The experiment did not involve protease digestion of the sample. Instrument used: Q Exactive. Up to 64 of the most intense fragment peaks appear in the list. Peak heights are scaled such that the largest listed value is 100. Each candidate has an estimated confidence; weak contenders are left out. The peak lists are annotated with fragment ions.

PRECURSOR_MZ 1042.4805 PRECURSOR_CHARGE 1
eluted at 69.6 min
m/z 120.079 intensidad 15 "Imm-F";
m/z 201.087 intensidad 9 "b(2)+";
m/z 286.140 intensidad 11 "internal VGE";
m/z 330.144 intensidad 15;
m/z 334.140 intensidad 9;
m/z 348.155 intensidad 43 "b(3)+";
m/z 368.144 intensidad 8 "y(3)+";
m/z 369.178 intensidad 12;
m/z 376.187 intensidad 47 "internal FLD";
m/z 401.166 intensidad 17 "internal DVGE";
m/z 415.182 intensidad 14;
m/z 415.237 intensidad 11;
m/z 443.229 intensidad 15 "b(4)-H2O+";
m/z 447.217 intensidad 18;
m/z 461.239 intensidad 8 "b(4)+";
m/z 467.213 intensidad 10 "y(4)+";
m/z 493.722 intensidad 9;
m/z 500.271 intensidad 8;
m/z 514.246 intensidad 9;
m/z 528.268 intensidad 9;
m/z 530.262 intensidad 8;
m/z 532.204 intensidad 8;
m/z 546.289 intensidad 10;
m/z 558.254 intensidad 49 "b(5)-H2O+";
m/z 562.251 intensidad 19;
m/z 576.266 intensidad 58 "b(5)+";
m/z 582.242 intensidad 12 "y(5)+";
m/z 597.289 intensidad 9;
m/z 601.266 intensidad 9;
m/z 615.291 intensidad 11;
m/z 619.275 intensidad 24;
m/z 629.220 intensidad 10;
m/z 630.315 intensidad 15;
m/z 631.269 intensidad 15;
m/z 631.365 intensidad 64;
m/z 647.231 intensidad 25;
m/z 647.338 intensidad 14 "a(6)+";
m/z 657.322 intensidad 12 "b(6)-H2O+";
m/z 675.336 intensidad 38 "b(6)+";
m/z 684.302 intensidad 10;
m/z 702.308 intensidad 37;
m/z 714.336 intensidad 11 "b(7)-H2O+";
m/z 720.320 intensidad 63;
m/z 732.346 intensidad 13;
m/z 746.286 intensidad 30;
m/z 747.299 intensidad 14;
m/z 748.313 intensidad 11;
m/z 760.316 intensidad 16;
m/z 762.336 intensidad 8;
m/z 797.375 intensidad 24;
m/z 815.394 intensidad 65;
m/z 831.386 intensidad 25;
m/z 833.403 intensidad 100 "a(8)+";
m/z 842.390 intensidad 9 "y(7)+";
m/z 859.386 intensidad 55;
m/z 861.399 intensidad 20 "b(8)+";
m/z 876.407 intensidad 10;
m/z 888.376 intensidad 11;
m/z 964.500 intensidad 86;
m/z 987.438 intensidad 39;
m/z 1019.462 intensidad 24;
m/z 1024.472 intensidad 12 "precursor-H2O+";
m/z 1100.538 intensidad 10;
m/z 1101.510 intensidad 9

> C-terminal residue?
That is tyrosine (Y).

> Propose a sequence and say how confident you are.
EAFLDVGEY (confidence 99%)

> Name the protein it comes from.
General transcription factor 3C polypeptide 3 (GTF3C3, Q9Y5Q9), residues 429 to 437.

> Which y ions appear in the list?
y3, y4, y5 and y7.

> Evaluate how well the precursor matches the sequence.
m/z (calc) = 1042.4728; error = +7.4 ppm.